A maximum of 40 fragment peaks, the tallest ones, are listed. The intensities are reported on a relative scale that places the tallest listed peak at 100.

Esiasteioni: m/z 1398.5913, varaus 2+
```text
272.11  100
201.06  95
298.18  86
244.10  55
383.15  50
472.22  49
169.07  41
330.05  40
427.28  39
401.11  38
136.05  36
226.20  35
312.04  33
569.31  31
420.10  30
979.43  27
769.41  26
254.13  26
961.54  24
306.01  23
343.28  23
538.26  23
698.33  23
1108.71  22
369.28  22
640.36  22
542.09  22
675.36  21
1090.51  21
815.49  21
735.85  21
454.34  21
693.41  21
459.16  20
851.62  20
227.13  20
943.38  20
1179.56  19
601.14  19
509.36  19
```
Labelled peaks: no ion series assigned
Sequence: no peptide assigned
Observed mass: 2795.168 Da

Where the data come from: Sample from Mus musculus. Instrument: Orbitrap Fusion Lumos. The fragment scans are low resolution (about ±0.5 m/z).